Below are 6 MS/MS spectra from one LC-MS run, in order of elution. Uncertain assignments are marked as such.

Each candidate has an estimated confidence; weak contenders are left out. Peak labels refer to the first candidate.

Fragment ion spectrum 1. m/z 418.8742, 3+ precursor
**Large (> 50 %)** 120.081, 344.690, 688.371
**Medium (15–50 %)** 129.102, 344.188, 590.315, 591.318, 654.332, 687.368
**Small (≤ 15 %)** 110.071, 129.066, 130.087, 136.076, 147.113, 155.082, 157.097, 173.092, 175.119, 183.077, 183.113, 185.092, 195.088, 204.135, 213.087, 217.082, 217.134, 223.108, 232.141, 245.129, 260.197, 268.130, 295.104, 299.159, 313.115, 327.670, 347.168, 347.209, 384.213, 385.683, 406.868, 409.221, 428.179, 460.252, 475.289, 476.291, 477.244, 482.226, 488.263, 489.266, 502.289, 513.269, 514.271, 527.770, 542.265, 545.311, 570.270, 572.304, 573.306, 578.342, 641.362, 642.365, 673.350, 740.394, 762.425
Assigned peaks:
175.119  y1+
347.168  y2+
460.252  y3+
299.159  y4++
654.332  y5+
327.670  y5++
384.213  y6++
477.244  y8++
527.770  y9++
183.077  b2-H2O+
173.092  a2+
110.071  imm. H
First choice: EATDAIGHLD[Carbamidomethyl]R (40%)

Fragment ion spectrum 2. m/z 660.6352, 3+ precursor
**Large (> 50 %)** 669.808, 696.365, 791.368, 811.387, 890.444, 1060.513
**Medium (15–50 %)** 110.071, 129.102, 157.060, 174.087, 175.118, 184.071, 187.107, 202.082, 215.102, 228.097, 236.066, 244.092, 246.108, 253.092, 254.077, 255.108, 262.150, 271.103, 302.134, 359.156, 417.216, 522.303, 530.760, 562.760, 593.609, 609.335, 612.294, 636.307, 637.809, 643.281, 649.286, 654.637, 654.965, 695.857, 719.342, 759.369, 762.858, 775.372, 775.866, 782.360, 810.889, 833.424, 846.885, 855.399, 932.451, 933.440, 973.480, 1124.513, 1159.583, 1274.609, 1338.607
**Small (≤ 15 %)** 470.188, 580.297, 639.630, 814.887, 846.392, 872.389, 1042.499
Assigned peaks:
175.118  y1+
262.150  y2+
522.303  y4+
609.335  y5+
696.365  y6+
833.424  y7+
417.216  y7++
890.444  y8+
1124.513  y10+
562.760  y10++
612.294  y11++
1338.607  y12+
669.808  y12++
719.342  y13++
762.858  y14++
791.368  y15++
855.399  y16++
593.609  y17+++
202.082  b2+
271.103  b3+
973.480  y9-CH4SO+
1060.513  y10-CH4SO+
530.760  y10-CH4SO++
1159.583  y11-CH4SO+
580.297  y11-CH4SO++
1274.609  y12-CH4SO+
637.809  y12-CH4SO++
759.369  y15-CH4SO++
782.360  y15-H2O++
846.392  y16-H2O++
846.885  y16-NH3++
184.071  b2-H2O+
253.092  b3-H2O+
254.077  b3-NH3+
174.087  a2+
157.060  int SS[Dehydrated]
187.107  int SV
215.102  int VD
255.108  int S[Dehydrated]QG
302.134  int SVD
359.156  int GSVD
110.071  imm. H
First choice: NSS[Dehydrated]QGSVDVSM[Oxidation]GHSSFISR (80%); NS[Dehydrated]SQGSVDVSM[Oxidation]GHSSFISR (10%)
The site of the modification is ambiguous.

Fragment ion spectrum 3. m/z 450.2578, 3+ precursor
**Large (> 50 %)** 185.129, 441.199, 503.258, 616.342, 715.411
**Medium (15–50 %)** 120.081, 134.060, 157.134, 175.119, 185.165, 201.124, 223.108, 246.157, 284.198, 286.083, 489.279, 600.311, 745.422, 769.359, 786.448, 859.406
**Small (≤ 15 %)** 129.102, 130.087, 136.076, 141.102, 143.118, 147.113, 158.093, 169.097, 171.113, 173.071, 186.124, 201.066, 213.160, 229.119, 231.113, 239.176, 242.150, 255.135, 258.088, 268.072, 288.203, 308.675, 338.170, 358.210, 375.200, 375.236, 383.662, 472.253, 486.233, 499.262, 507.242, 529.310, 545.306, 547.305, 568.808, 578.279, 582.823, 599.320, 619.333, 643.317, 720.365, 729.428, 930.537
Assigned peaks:
175.119  y1+
545.306  y4+
745.422  y6+
930.537  y7+
547.305  y8++
582.823  y9++
185.129  b2+
158.093  y1-NH3+
786.448  b7-H2O+
157.134  a2+
136.076  imm. Y
First choice: IAAYK[Carbamidomethyl]SILQER (50%); IAAYKSILQE[Carbamidomethyl]R (25%)
The site of the modification is ambiguous.

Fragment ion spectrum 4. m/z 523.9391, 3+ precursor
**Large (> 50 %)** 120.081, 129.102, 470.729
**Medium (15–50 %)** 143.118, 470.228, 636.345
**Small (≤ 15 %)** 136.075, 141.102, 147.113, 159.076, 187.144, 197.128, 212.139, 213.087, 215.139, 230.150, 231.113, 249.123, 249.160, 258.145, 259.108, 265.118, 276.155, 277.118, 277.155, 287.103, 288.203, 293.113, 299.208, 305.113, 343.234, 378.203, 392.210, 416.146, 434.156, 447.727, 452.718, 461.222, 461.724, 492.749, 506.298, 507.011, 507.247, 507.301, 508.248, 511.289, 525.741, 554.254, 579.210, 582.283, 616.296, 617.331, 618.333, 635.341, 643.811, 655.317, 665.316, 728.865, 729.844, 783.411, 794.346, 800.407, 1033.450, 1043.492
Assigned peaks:
288.203  y2+
800.407  y6+
1043.492  y8+
643.811  y11++
728.865  y13++
143.118  a2+
136.075  imm. Y
First choice: IGLATAGE[Carbamidomethyl]PYHDIR (35%)

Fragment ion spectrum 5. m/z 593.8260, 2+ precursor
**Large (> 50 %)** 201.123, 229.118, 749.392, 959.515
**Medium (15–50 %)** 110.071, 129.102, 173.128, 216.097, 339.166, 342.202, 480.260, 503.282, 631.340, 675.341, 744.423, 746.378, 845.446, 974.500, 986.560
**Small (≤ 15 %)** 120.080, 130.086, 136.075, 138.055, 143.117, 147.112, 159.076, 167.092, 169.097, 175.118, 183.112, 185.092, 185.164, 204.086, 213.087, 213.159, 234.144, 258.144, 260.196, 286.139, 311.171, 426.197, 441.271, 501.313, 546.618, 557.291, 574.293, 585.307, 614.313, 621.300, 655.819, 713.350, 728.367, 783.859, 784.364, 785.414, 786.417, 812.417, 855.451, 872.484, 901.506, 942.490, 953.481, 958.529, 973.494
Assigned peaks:
175.118  y1+
574.293  y5+
675.341  y6+
746.378  y7+
845.446  y8+
958.529  y9+
229.118  b2+
342.202  b3+
441.271  b4+
728.367  y7-H2O+
201.123  a2+
585.307  precursor-NH3++
First choice: DILVATD[Carbamidomethyl]VAGR (70%)

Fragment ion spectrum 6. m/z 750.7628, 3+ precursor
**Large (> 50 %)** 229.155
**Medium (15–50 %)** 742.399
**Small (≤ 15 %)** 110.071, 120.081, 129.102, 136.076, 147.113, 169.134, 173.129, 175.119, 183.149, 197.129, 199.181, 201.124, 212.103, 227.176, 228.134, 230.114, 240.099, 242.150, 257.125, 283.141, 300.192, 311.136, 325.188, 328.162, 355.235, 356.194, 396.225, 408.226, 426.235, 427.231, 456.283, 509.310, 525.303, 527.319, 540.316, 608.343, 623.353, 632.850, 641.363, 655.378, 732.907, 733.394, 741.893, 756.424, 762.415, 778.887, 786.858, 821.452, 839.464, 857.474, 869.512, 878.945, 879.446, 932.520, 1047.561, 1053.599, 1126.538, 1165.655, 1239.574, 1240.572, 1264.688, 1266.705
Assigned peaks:
229.155  y2+
300.192  y3+
869.512  y8+
227.176  b2+
355.235  b3+
456.283  b4+
527.319  b5+
655.378  b6+
756.424  b7+
857.474  b8+
1053.599  b10+
509.310  b5-H2O+
839.464  b8-H2O+
1264.688  b12-H2O+
199.181  a2+
169.134  int PV-CO
173.129  int TV-CO
197.129  int PV
201.124  int TV
212.103  int QT-H2O
228.134  int VQ
230.114  int QT
242.150  int IQ
257.125  int QQ
325.188  int PVQ
328.162  int QQA
356.194  int VQQ
426.235  int TPVQ
427.231  int VQQA
525.303  int PVQTV
First choice: IIQTAQTTPVQTVTIVQQAPL (99%)

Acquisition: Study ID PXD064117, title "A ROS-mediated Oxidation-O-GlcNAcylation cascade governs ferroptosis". Sample: Homo sapiens. The study examines how ferroptosis-induced reactive oxygen species oxidise and activate O-GlcNAc transferase (OGT), which O-GlcNAcylates FOXK2 to drive SLC7A11 transcription and ferroptosis resistance in hepatocellular carcinoma. Immunoprecipitated FOXK2 and gel-purified OGT were digested and analysed by LC-MS/MS to map O-GlcNAcylation and oxidation sites. FOXK2 immunoprecipitates digested by S-Trap with trypsin/LysC; OGT gel bands in-gel trypsin digested, C8 ZipTip cleanup. nanoAcquity UPLC C18 nanoLC on Orbitrap Fusion Lumos; HCD-product-dependent EThcD for FOXK2, HCD for OGT. Experimental condition: material: immunoprecipitated FOXK2 protein; extract: FOXK2 immunoprecipitation, S-Trap digest. The protease used was trypsin. Mass spectrometer: Orbitrap Fusion Lumos. Fragmentation method: HCD.